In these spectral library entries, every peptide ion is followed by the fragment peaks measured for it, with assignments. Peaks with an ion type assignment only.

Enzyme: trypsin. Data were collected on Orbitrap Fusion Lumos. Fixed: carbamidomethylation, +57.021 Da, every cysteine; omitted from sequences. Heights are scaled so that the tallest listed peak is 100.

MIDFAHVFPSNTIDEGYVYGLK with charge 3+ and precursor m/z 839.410
102.054	5	Imm-E
104.052	10	Imm-M
110.071	17	Imm-H
120.080	9	Imm-F
129.102	7	y1-H2O
130.086	6	y1-NH3
136.075	10	Imm-Y
147.113	15	y1
216.096	5	int. NT
217.136	63	a2
237.133	6	int. HV
245.076	9	int. DE
245.132	13	b2
260.197	6	y2
263.138	6	int. YV
299.136	6	int. PSN
302.098	14	int. DEG
317.217	27	y3
320.160	9	int. GYV
360.159	10	b3
400.183	7	int. PSNT
455.239	6	int. FAHV
471.194	22	int. DFAH
480.281	54	y4
578.260	6	b5
579.348	23	y5
715.323	31	b6
742.412	10	y6
786.395	7	a7
799.432	37	y7
814.390	58	b7
928.472	31	y8
961.456	73	b8
1043.503	100	y9
1156.585	19	y10
P(correct): 99%

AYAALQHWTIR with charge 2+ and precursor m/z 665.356
101.070	2	Imm-Q
110.071	3	Imm-H
136.076	32	Imm-Y
143.081	2	int. AA
157.134	3	int. AL-CO
175.119	16	y1
185.128	2	int. AL
207.112	59	a2
235.107	53	b2
242.150	4	int. LQ
256.164	5	int. AAL
288.202	5	y2
306.144	66	b3
324.143	4	int. HW
349.188	4	a4
377.181	23	b4
389.249	18	y3
411.721	6	y6-H2O^2+
419.226	2	int. YAAL
420.725	3	y6^2+
558.303	3	y4-NH3
575.329	39	y4
618.323	2	b6
695.364	4	y5-NH3
712.387	81	y5
727.389	3	a7
755.384	4	b7
822.438	4	y6-H2O
823.421	11	y6-NH3
840.446	70	y6
936.503	4	y7-NH3
953.529	68	y7
1007.548	4	y8-NH3
1024.566	74	y8
1078.582	5	y9-NH3
1095.604	100	y9
1258.666	13	y10
1329.703	41	p
P(correct): 99%